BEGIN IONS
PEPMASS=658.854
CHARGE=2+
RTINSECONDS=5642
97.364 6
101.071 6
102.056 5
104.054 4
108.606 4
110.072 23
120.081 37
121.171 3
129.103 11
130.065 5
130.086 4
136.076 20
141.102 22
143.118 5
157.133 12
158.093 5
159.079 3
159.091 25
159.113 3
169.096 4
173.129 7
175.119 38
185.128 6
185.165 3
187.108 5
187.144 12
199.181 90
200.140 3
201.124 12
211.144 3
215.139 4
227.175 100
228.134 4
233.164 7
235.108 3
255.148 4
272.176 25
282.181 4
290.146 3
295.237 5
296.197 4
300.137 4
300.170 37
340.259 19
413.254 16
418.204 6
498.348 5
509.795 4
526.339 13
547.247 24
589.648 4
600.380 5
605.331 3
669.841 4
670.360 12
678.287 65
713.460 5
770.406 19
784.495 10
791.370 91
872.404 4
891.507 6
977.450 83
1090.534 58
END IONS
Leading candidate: LLLWLMEQDR
Assignment confidence: confident
Modified residues: none | Share of listed intensity explained: 68% | Backbone bonds with an ion: 8 of 9 | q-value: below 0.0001 | Protein match: Probable DNA 3'-5' helicase RecG (Pden_4082, A1B9F4) | Order not shown by the fragments: none
Labelled peaks: 227.175 [b2], 791.370 [y6], 199.181 [a2], 977.450 [y7], 678.287 [y5], 1090.534 [y8], 175.119 [y1], 300.170 [int LW], 272.176 [int LW-CO], 159.091 [imm(W)], 547.247 [y4], 340.259 [b3], 413.254 [int LLW], 526.339 [b4], 101.071 [imm(Q)], 418.204 [y3], 102.056 [imm(E)], 158.093 [y1-NH3], 104.054 [imm(M)], 290.146 [y2]

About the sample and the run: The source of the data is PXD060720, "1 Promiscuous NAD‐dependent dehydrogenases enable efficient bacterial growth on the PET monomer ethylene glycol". The sample under study is from Paracoccus denitrificans SD1. Recorded for this sample: material: cells. The digest was prepared with trypsin. The measurements used Orbitrap Exploris 480 as the mass spectrometer and HCD for fragmentation.